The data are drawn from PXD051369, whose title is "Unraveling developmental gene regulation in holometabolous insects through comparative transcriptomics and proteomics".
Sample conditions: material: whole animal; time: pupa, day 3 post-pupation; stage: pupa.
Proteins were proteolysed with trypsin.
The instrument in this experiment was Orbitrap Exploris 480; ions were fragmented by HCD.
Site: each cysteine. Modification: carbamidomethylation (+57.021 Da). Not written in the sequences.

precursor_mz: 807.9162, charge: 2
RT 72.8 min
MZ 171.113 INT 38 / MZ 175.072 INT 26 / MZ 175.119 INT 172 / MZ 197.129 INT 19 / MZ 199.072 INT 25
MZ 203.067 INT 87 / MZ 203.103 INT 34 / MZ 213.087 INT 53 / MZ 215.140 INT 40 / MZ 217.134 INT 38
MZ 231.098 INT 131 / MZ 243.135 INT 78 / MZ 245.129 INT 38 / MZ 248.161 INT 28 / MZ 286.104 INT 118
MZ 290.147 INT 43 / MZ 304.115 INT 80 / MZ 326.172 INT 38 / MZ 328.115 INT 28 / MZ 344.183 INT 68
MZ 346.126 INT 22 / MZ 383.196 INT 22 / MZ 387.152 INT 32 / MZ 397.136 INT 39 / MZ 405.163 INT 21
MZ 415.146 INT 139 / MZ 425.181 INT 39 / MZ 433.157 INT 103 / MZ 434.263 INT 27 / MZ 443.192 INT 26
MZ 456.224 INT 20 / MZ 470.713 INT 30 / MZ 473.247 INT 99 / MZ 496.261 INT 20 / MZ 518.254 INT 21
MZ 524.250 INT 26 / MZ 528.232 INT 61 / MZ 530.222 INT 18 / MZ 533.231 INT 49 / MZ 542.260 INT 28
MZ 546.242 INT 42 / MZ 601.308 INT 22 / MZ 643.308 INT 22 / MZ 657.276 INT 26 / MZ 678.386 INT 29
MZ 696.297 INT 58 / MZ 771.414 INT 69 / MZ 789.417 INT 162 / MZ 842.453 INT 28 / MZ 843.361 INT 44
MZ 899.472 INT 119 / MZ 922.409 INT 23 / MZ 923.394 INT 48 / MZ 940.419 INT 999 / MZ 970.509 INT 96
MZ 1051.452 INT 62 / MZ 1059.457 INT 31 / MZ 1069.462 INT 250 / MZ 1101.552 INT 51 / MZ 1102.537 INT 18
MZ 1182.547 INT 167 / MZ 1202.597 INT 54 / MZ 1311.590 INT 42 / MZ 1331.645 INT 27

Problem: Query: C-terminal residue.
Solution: It is arginine (R).

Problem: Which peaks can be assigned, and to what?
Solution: 175.119 y1+, 473.247 y4+, 601.308 y5+, 771.414 y7+, 842.453 y8+, 899.472 y9+, 970.509 y10+, 1101.552 y11+, 1202.597 y12+, 1331.645 y13+, 171.113 b2+, 456.224 y4-NH3+

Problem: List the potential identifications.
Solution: AVLETMAGAGLQPSNR
Certainty: 99%
Next best: none found
Likely co-fragmented peptide: SDTELEPFYNEDR/2 at m/z 807.85, with 203.067 b2+, 290.147 y2+, 304.115 b3+, 433.157 b4+, 533.231 y4+, 546.242 b5+, 696.297 y5+, 843.361 y6+, 940.419 y7+, 1069.462 y8+, 1182.547 y9+, 1311.590 y10+